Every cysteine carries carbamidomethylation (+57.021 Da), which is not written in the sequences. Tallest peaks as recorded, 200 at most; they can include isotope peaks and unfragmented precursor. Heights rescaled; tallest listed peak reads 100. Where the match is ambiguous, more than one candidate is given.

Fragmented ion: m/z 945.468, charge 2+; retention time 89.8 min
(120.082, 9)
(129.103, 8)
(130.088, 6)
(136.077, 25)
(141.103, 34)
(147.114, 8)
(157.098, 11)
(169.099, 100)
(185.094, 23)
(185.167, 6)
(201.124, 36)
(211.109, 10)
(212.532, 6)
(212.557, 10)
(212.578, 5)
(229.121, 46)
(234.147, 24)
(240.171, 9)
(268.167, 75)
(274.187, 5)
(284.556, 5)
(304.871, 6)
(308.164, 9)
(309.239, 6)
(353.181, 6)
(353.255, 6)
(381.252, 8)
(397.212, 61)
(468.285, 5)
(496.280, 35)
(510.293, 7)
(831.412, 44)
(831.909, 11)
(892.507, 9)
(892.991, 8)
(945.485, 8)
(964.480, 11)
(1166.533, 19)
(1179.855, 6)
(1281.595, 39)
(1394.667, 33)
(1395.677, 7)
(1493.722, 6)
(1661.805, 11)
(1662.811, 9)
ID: [+26.0157]-TTPAVLDSDGSYFLYSK (prob. 85%) or something unlisted (prob. 15%)
Bond coverage: 10 of 16
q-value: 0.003
Observed mass: 1888.921 Da
Assigned peaks: F immonium (120.082), y1-H2O (129.103), y1-NH3 (130.088), Y immonium (136.077), internal-PA-CO (141.103), y1 (147.114), internal-PA (169.099), a2 (201.124), b2-H2O (211.109), b2 (229.121), y2 (234.147), internal-PAV (268.167), b3-H2O (308.164), internal-PAVL (381.252), b4 (397.212), a5 (468.285), b5 (496.280), y4 (510.293), y15++ (831.412), y15++ isotope (831.909), y8 (964.480), y10 (1166.533), y11 (1281.595), y12 (1394.667), y12 isotope (1395.677), b14 (1493.722), y15 (1661.805), y15 isotope (1662.811)

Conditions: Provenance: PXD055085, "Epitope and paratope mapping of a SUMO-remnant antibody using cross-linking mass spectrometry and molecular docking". Source species: Oryctolagus sp. 'Rabbit_OD'. Conditions of this sample: material: purified SUMO-remnant antibody; treatment: cross-linked with NQTGG peptide (DSS). The digest was prepared with trypsin.